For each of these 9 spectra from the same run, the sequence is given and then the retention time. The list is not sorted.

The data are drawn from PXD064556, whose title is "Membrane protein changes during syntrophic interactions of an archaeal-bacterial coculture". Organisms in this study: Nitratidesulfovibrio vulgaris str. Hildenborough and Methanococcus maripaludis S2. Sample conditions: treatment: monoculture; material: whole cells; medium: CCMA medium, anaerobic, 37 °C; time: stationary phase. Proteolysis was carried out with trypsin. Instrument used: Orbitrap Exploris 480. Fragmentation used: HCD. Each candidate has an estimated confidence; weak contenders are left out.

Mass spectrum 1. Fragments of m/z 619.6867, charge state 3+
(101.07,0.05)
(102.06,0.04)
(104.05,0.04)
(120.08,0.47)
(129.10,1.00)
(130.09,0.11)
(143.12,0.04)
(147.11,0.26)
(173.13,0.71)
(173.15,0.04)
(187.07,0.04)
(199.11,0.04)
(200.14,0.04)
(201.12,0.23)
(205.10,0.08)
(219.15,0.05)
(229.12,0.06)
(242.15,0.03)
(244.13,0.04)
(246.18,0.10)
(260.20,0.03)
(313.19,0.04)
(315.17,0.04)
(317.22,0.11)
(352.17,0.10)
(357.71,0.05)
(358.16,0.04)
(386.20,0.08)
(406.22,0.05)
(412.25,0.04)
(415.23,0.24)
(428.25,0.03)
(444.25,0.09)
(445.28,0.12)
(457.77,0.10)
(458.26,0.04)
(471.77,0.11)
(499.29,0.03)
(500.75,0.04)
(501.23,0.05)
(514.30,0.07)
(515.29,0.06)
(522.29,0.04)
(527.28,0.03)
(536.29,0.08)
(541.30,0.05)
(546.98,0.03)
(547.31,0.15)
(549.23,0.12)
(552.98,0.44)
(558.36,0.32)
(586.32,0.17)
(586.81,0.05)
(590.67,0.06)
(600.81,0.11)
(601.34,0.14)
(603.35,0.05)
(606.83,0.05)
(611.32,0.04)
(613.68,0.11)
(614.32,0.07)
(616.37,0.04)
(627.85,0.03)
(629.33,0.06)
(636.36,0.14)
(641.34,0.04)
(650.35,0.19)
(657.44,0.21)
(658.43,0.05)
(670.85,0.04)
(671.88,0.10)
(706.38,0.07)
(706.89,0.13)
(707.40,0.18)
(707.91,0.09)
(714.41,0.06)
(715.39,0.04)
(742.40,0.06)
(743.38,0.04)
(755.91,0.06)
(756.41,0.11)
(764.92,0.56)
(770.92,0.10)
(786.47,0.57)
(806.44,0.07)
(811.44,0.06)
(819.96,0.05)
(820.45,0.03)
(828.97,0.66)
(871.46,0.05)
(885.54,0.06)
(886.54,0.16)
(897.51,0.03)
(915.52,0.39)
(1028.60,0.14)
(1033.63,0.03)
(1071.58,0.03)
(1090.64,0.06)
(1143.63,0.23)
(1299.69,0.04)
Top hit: SLKDAAKDLEEVLQAVK
Reliability: 99%
Assigned peaks: 101.07 (imm(Q)); 102.06 (imm(E)); 129.10 (y1-H2O); 130.09 (y1-NH3); 147.11 (y1); 173.13 (a2); 187.07 (internal-DA); 200.14 (internal-AK); 201.12 (b2); 229.12 (internal-DL); 242.15 (internal-LQ); 244.13 (internal-KD); 246.18 (y2); 313.19 (internal-LQA); 315.17 (internal-KDA); 317.22 (y3); 357.71 (b7²⁺); 358.16 (internal-DLE); 386.20 (internal-KDAA); 406.22 (b8-H2O²⁺); 415.23 (b8²⁺); 428.25 (y4-NH3); 444.25 (b4); 445.28 (y4); 458.26 (y8²⁺); 471.77 (b9²⁺); 515.29 (b5); 527.28 (b10-H2O²⁺); 536.29 (b10²⁺); 552.98 (y15³⁺); 558.36 (y5); 586.32 (b6); 590.67 (y16³⁺); 600.81 (b11²⁺); 613.68 (precursor-H2O³⁺); 627.85 (y11-NH3²⁺); 636.36 (y11²⁺); 641.34 (b12-H2O²⁺); 650.35 (b12²⁺); 657.44 (y6); 671.88 (y12²⁺); 706.89 (b13²⁺); 707.40 (y13²⁺); 714.41 (b7); 755.91 (y14-H2O²⁺); 756.41 (y14-NH3²⁺); 764.92 (y14²⁺); 770.92 (b14²⁺); 786.47 (y7); 806.44 (b15²⁺); 811.44 (b8-H2O); 819.96 (y15-H2O²⁺); 820.45 (y15-NH3²⁺); 828.97 (y15²⁺); 897.51 (y8-H2O); 915.52 (y8); 1028.60 (y9); 1071.58 (b10); 1143.63 (y10); 1299.69 (b12)
Recorded at 44.1 min

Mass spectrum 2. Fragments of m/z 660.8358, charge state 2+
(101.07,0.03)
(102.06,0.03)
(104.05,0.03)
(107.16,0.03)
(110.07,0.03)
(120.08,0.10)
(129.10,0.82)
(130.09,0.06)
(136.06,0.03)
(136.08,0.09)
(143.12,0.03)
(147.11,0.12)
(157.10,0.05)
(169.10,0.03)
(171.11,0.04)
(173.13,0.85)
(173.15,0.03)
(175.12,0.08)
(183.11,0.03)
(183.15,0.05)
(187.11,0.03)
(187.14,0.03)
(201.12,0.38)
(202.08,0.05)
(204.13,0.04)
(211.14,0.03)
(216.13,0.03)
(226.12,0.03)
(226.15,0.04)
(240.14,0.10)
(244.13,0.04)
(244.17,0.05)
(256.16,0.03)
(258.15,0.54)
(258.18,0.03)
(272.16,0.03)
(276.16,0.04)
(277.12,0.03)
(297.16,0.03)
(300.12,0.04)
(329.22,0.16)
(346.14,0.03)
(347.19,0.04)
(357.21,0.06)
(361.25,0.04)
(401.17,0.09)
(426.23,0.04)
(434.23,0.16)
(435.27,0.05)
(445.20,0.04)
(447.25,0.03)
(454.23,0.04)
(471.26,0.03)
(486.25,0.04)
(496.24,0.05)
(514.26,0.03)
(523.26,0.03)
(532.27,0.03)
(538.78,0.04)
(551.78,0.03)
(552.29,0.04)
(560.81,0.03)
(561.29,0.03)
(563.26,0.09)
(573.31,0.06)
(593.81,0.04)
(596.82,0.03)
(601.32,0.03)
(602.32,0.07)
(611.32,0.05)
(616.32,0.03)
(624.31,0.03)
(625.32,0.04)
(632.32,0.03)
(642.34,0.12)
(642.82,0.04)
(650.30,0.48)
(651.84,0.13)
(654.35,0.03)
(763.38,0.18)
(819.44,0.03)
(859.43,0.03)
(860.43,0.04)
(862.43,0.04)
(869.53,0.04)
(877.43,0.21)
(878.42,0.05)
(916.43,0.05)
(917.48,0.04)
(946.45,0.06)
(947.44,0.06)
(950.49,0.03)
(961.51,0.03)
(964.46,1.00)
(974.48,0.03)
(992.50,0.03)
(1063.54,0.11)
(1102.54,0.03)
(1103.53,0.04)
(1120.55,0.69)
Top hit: SLGVSNISESAEK
Reliability: 99%
Assigned peaks: 102.06 (imm(E)); 129.10 (y1-H2O); 130.09 (y1-NH3); 143.12 (internal-LG-CO); 147.11 (y1); 157.10 (internal-GV); 169.10 (internal-VS-H2O); 171.11 (internal-LG); 173.13 (a2); 183.11 (b2-H2O); 187.11 (internal-VS); 201.12 (b2); 202.08 (internal-SN); 226.12 (internal-GVS-H2O); 240.14 (b3-H2O); 244.13 (internal-GVS); 258.15 (b3); 276.16 (y2); 329.22 (a4); 347.19 (y3); 357.21 (b4); 426.23 (b5-H2O); 434.23 (y4); 523.26 (y10-H2O²⁺); 532.27 (y10²⁺); 551.78 (y11-H2O²⁺); 563.26 (y5); 650.30 (y6); 651.84 (precursor-H2O²⁺); 654.35 (b7-NH3); 763.38 (y7); 877.43 (y8); 946.45 (y9-H2O); 947.44 (y9-NH3); 964.46 (y9); 974.48 (b10); 1063.54 (y10); 1102.54 (y11-H2O); 1103.53 (y11-NH3); 1120.55 (y11)
Recorded at 18.5 min

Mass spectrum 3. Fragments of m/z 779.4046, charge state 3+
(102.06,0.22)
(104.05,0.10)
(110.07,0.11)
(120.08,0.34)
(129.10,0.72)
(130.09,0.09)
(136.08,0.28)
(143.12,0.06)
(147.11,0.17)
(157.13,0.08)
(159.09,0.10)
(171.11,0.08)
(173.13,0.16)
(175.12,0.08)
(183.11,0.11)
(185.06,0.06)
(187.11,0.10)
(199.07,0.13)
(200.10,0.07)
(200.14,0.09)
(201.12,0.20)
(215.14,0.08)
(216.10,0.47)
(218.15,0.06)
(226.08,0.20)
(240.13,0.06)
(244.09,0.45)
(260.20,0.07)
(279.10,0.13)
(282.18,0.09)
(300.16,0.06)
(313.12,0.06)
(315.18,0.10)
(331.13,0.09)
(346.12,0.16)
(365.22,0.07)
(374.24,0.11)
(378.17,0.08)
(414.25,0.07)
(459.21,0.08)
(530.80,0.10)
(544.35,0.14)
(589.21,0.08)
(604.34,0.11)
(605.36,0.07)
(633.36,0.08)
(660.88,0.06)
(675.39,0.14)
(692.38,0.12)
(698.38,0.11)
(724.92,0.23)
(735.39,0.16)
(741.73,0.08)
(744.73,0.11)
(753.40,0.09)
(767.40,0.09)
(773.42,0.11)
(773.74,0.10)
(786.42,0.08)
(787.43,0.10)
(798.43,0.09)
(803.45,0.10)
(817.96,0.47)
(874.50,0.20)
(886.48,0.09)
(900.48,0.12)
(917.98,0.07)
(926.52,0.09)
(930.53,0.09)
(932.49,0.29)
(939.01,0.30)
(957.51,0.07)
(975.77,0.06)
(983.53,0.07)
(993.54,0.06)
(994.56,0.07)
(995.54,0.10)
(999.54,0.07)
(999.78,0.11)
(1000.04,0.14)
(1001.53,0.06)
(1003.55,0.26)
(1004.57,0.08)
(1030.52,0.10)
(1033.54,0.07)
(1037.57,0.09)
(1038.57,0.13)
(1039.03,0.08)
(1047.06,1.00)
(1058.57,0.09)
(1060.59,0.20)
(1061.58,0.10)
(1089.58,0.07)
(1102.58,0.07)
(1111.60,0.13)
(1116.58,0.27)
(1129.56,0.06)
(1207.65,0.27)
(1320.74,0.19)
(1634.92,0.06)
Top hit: NESEEIWKIFKEQMGLNLK
Reliability: 99%
Assigned peaks: 102.06 (imm(E)); 104.05 (imm(M)); 120.08 (imm(F)); 129.10 (y1-H2O); 130.09 (y1-NH3); 143.12 (internal-GL-CO); 147.11 (y1); 159.09 (imm(W)); 171.11 (internal-GL); 216.10 (a2); 226.08 (b2-H2O); 244.09 (b2); 260.20 (y2); 313.12 (b3-H2O); 315.18 (internal-WK); 331.13 (b3); 346.12 (internal-ESE); 374.24 (y3); 459.21 (internal-SEEI); 530.80 (y9²⁺); 544.35 (y5); 589.21 (b5); 604.34 (y10²⁺); 660.88 (y11²⁺); 675.39 (y6); 698.38 (y17³⁺); 724.92 (y12²⁺); 767.40 (b12²⁺); 773.42 (precursor-H2O³⁺); 773.74 (precursor-NH3³⁺); 786.42 (y7-NH3); 803.45 (y7); 817.96 (y13²⁺); 874.50 (y14²⁺); 930.53 (y15-NH3²⁺); 932.49 (y8); 939.01 (y15²⁺); 994.56 (y16-H2O²⁺); 1003.55 (y16²⁺); 1038.57 (y17-NH3²⁺); 1039.03 (b17²⁺); 1047.06 (y17²⁺); 1060.59 (y9); 1102.58 (y18-H2O²⁺); 1111.60 (y18²⁺); 1129.56 (b9); 1207.65 (y10); 1320.74 (y11); 1634.92 (y13)
Recorded at 42.7 min

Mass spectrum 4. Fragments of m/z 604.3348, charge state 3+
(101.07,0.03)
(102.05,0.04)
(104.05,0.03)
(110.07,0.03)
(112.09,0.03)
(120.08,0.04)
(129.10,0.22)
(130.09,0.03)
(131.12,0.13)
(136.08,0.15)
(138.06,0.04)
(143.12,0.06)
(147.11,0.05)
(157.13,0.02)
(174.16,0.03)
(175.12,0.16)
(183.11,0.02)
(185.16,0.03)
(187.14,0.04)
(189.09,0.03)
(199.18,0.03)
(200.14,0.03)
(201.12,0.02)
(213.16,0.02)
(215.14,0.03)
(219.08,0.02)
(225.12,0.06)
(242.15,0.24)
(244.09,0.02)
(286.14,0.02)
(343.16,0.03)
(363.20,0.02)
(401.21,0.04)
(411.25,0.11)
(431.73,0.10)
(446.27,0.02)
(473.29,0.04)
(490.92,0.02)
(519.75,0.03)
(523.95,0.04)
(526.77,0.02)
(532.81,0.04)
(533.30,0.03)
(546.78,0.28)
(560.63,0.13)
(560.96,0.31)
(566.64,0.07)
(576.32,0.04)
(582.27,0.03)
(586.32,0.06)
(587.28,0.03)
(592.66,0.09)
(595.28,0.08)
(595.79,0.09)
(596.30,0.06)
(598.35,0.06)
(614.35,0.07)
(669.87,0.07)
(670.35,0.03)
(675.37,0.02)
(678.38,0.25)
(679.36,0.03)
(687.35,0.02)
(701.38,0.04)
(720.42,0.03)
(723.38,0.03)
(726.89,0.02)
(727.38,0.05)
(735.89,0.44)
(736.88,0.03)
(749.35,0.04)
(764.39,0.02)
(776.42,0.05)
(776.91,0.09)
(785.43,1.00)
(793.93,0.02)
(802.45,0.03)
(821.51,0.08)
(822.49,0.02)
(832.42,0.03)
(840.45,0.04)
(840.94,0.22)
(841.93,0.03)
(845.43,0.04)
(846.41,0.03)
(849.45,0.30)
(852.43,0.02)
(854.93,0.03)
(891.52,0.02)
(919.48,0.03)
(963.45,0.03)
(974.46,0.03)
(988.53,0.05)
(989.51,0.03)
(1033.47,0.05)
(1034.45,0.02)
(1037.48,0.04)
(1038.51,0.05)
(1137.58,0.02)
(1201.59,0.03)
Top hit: IQVDQYKDTYILRR
Reliability: 99%
Assigned peaks: 101.07 (imm(Q)); 112.09 (imm(R-NH3)); 136.08 (imm(Y)); 175.12 (y1); 225.12 (b2-NH3); 242.15 (b2); 244.09 (internal-DQ); 343.16 (internal-QVD); 411.25 (y6²⁺); 523.95 (y12³⁺); 532.81 (y8²⁺); 566.64 (y13³⁺); 614.35 (y9²⁺); 669.87 (y10-NH3²⁺); 678.38 (y10²⁺); 726.89 (y11-H2O²⁺); 727.38 (y11-NH3²⁺); 735.89 (y11²⁺); 776.42 (y12-H2O²⁺); 776.91 (y12-NH3²⁺); 785.43 (y12²⁺); 821.51 (y6); 840.45 (y13-H2O²⁺); 840.94 (y13-NH3²⁺); 849.45 (y13²⁺)
Recorded at 22.8 min

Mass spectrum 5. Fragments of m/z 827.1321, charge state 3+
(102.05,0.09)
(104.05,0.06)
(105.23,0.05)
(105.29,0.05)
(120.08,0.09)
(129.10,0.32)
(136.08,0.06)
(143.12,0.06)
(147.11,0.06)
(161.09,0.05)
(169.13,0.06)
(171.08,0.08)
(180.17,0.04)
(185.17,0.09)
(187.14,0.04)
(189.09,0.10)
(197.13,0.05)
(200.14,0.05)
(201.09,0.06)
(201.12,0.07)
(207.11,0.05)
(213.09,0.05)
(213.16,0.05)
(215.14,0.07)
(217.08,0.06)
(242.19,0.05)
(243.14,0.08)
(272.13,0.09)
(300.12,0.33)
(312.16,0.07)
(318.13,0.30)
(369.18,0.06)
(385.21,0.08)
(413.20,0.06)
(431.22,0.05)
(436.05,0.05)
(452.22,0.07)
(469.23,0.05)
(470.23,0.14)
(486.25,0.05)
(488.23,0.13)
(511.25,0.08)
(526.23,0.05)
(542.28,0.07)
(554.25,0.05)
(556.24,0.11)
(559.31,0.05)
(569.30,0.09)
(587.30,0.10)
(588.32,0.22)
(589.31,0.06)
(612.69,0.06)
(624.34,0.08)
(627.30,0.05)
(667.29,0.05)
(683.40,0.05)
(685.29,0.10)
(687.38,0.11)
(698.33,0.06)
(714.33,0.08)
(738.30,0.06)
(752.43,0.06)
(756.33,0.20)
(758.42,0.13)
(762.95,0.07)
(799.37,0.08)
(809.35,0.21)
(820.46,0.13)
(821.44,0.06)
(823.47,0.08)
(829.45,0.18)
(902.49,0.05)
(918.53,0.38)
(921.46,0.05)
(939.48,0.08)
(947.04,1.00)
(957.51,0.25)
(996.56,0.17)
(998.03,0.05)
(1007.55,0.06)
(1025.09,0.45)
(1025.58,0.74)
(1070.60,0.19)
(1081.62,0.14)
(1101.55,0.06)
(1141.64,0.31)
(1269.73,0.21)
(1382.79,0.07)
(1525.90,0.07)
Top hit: TSELGVGPVDAALKAIQAAVGENIR
Reliability: 90%
Assigned peaks: 102.05 (imm(E)); 161.09 (a2); 169.13 (internal-PV-CO); 171.08 (b2-H2O); 189.09 (b2); 197.13 (internal-PV); 200.14 (internal-KA); 215.14 (internal-EL-CO); 217.08 (internal-SE); 242.19 (internal-LK); 243.14 (internal-EL); 300.12 (b3-H2O); 312.16 (internal-PVD); 318.13 (b3); 369.18 (internal-GPVD); 413.20 (b4-H2O); 431.22 (b4); 470.23 (b5-H2O); 488.23 (b5); 559.31 (a6); 569.30 (b6-H2O); 587.30 (b6); 588.32 (y5); 683.40 (y13-NH3²⁺); 687.38 (y6); 758.42 (y7); 762.95 (y15²⁺); 820.46 (y16²⁺); 821.44 (precursor-NH3³⁺); 829.45 (y8); 918.53 (y18²⁺); 947.04 (y19²⁺); 957.51 (y9); 996.56 (y20²⁺); 1025.09 (y21²⁺); 1070.60 (y10); 1081.62 (y22²⁺); 1141.64 (y11); 1269.73 (y12); 1382.79 (y13)
Recorded at 54.3 min

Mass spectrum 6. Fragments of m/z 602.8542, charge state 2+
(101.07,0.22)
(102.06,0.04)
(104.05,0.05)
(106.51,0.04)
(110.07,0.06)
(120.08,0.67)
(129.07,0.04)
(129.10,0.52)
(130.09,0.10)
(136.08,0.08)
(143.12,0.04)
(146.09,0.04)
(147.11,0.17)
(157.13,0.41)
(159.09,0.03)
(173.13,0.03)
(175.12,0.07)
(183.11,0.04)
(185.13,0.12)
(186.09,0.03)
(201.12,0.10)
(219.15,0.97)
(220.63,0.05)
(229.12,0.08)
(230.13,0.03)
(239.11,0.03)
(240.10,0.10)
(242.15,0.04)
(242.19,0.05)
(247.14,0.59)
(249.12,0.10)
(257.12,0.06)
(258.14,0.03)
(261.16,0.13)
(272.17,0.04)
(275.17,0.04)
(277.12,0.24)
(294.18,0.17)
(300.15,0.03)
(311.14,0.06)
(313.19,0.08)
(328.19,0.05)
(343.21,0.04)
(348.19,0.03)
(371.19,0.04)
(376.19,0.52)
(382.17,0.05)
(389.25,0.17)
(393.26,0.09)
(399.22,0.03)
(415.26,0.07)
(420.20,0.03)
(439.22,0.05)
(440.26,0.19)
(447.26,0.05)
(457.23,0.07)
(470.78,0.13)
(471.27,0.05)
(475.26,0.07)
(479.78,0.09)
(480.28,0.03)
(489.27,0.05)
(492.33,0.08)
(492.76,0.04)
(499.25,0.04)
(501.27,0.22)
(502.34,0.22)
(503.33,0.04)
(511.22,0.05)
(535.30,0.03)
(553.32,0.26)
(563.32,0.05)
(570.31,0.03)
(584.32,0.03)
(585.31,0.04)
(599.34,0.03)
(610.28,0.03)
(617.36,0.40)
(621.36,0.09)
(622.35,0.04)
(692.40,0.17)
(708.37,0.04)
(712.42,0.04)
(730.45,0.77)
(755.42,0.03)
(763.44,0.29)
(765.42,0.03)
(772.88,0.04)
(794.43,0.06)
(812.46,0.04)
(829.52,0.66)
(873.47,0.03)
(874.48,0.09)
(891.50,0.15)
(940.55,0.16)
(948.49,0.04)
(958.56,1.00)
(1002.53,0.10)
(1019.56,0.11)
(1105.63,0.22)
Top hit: VFEVLDLKGGK
Reliability: 99%
Assigned peaks: 102.06 (imm(E)); 120.08 (imm(F)); 129.10 (y1-H2O); 130.09 (y1-NH3); 147.11 (y1); 201.12 (internal-EV-CO); 219.15 (a2); 229.12 (internal-EV); 242.19 (internal-LK); 247.14 (b2); 249.12 (internal-FE-CO); 261.16 (y3); 277.12 (internal-FE); 348.19 (a3); 376.19 (b3); 389.25 (y4); 415.26 (y8²⁺); 447.26 (a4); 457.23 (internal-EVLD); 470.78 (y9-H2O²⁺); 471.27 (y9-NH3²⁺); 475.26 (b4); 479.78 (y9²⁺); 489.27 (internal-FEVL); 502.34 (y5); 553.32 (y10²⁺); 617.36 (y6); 730.45 (y7); 829.52 (y8); 940.55 (y9-H2O); 958.56 (y9); 1105.63 (y10)
Probably co-isolated: AIQQAAEVVFK, charge 2, m/z 602.34; its peaks: 185.13 (b2); 294.18 (y2); 313.19 (b3); 621.36 (y5); 692.40 (y6); 763.44 (y7); 891.50 (y8); 1019.56 (y9)
Recorded at 27.3 min

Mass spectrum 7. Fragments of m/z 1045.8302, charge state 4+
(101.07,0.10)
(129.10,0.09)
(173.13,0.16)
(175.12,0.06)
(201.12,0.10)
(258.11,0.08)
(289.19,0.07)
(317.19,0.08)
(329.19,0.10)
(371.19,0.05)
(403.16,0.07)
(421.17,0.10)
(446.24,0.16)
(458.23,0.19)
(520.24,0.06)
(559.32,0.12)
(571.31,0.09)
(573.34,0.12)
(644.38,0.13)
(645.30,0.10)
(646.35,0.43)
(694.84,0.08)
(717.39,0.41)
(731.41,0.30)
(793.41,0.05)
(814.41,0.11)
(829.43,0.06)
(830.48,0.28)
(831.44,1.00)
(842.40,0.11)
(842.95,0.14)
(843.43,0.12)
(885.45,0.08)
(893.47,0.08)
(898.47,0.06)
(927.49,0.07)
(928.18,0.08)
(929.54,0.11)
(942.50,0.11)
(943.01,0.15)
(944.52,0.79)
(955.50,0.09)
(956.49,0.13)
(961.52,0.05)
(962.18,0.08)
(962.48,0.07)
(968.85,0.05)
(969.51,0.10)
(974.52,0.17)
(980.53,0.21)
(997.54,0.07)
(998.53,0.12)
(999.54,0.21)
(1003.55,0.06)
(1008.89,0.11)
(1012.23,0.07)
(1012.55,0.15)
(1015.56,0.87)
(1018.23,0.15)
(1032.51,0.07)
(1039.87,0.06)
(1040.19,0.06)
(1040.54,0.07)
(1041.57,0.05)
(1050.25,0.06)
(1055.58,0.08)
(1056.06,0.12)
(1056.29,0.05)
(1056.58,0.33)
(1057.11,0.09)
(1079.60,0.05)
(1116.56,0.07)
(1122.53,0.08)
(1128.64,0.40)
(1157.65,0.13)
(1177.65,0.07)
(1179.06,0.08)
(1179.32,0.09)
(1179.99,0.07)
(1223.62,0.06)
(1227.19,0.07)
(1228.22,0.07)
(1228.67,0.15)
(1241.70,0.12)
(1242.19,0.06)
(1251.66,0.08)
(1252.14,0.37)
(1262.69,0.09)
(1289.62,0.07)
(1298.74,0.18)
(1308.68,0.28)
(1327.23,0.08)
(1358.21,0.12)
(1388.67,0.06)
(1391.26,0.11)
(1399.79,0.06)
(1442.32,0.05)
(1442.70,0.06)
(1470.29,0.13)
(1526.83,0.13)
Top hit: SIQELGEESKKINEVTVLIKDVAEQTGLLALNASIEAAR
Reliability: 99%
Assigned peaks: 101.07 (imm(Q)); 173.13 (a2); 175.12 (y1); 201.12 (b2); 258.11 (internal-QE); 317.19 (y3); 329.19 (b3); 371.19 (internal-IQE); 446.24 (y4); 458.23 (b4); 559.32 (y5); 571.31 (b5); 646.35 (y6); 717.39 (y7); 793.41 (b14²⁺); 814.41 (y8-NH3); 831.44 (y8); 842.95 (b15²⁺); 893.47 (b16²⁺); 927.49 (y9-NH3); 943.01 (b17²⁺); 944.52 (y9); 961.52 (b26³⁺); 980.53 (b27³⁺); 997.54 (y10-H2O); 998.53 (y10-NH3); 999.54 (b18²⁺); 1015.56 (y10); 1018.23 (b28³⁺); 1041.57 (precursor-NH3⁴⁺); 1079.60 (b30³⁺); 1128.64 (y11); 1177.65 (b21²⁺); 1227.19 (b22²⁺); 1262.69 (b23²⁺); 1298.74 (y13); 1327.23 (b24²⁺); 1391.26 (b25²⁺); 1399.79 (y14); 1470.29 (b27²⁺); 1526.83 (b28²⁺)
Recorded at 56.0 min

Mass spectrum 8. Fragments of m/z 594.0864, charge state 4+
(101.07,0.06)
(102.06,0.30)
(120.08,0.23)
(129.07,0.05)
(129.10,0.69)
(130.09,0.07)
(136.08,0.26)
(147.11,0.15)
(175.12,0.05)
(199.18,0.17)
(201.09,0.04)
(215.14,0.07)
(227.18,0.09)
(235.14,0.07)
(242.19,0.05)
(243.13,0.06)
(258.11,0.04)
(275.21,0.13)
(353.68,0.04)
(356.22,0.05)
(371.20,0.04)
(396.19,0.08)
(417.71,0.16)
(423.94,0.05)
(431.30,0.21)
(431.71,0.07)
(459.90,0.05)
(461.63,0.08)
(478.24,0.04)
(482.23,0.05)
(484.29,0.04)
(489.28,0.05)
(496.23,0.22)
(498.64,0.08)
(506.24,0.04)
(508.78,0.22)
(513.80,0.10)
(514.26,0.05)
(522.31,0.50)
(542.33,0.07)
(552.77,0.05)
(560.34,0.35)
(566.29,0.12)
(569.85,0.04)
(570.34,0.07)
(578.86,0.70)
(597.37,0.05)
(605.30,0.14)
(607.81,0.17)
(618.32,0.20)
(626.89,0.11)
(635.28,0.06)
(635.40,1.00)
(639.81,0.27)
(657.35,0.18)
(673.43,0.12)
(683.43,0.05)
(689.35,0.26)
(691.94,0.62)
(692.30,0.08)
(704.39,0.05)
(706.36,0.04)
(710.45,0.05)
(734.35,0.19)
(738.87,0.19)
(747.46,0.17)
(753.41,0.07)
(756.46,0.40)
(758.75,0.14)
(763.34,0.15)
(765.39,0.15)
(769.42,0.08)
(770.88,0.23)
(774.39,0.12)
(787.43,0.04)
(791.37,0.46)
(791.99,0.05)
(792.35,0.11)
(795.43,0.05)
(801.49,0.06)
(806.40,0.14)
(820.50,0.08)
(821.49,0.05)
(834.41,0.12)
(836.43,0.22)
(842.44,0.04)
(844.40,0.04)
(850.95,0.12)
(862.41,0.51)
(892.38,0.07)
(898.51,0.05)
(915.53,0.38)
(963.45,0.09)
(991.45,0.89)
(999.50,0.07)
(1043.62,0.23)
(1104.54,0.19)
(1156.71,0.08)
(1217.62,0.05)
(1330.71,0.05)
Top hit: VYRGEEGAEILIKNQIEGVKK
Reliability: 99%
Assigned peaks: 101.07 (imm(Q)); 102.06 (imm(E)); 129.07 (internal-GA); 129.10 (y1-H2O); 130.09 (y1-NH3); 136.08 (imm(Y)); 147.11 (y1); 199.18 (internal-IL-CO); 201.09 (internal-AE); 215.14 (internal-EI-CO); 227.18 (internal-IL); 235.14 (a2); 242.19 (internal-IK); 243.13 (internal-EI); 258.11 (internal-EGA); 275.21 (y2); 356.22 (internal-EIL); 371.20 (internal-KNQ); 396.19 (b7²⁺); 423.94 (y11³⁺); 431.30 (y4); 431.71 (b8²⁺); 461.63 (y12³⁺); 484.29 (internal-IKNQ); 496.23 (b9²⁺); 506.24 (internal-YRGE); 513.80 (y9-NH3²⁺); 522.31 (y9²⁺); 542.33 (y5-H2O); 552.77 (b10²⁺); 560.34 (y5); 569.85 (y10-H2O²⁺); 570.34 (y10-NH3²⁺); 578.86 (y10²⁺); 605.30 (b5); 626.89 (y11-NH3²⁺); 635.40 (y11²⁺); 657.35 (b12-NH3²⁺); 673.43 (y6); 683.43 (y12-NH3²⁺); 691.94 (y12²⁺); 704.39 (y19³⁺); 734.35 (b6); 747.46 (y13-H2O²⁺); 756.46 (y13²⁺); 758.75 (y20³⁺); 791.37 (b7); 791.99 (y14²⁺); 801.49 (y7); 820.50 (y15²⁺); 834.41 (a8); 842.44 (b15-NH3²⁺); 844.40 (b8-H2O); 850.95 (b15²⁺); 862.41 (b8); 915.53 (y8); 963.45 (a9); 991.45 (b9); 1043.62 (y9); 1104.54 (b10); 1156.71 (y10); 1217.62 (b11); 1330.71 (b12)
Recorded at 26.1 min

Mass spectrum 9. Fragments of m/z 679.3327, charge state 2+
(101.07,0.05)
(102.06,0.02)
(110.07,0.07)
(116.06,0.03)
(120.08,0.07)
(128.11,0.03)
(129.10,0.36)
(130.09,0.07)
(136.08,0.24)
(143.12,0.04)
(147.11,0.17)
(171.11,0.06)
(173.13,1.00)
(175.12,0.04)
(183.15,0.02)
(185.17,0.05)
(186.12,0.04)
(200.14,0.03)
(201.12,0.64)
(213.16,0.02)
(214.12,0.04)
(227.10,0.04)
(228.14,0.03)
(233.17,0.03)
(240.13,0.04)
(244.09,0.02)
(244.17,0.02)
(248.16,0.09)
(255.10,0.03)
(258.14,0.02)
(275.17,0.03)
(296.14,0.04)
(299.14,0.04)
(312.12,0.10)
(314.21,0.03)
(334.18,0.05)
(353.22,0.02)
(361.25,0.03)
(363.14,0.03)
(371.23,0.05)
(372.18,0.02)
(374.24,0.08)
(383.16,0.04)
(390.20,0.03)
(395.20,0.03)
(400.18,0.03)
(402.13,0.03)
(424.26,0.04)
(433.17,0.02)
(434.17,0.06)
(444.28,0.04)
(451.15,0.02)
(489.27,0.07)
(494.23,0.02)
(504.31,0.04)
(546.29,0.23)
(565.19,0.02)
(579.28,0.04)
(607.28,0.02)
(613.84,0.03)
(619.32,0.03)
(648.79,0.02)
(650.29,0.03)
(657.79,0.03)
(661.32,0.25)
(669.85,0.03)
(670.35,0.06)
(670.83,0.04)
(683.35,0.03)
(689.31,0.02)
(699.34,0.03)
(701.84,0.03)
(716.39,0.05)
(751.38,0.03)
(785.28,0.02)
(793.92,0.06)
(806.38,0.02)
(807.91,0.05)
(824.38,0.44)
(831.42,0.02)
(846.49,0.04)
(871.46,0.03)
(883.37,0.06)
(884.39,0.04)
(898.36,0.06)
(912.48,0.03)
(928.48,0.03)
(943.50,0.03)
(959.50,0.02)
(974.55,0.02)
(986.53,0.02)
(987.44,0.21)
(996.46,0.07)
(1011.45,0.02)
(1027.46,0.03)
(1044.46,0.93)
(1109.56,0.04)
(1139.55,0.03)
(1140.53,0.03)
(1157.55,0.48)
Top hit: TVIGYYDGDNIK
Reliability: 90%
Assigned peaks: 129.10 (y1-H2O); 130.09 (y1-NH3); 136.08 (imm(Y)); 143.12 (internal-IG-CO); 147.11 (y1); 171.11 (internal-IG); 173.13 (a2); 185.17 (internal-VI-CO); 200.14 (internal-NI-CO); 201.12 (b2); 213.16 (internal-VI); 228.14 (internal-NI); 314.21 (b3); 334.18 (internal-IGY); 353.22 (b4-H2O); 371.23 (b4); 374.24 (y3); 400.18 (internal-GDNI); 402.13 (internal-DGDN); 451.15 (internal-YDGD); 489.27 (y4); 546.29 (y5); 579.28 (y10²⁺); 661.32 (y6); 670.83 (precursor-NH3²⁺); 824.38 (y7); 987.44 (y8); 1044.46 (y9); 1140.53 (y10-NH3); 1157.55 (y10)
Recorded at 24.6 min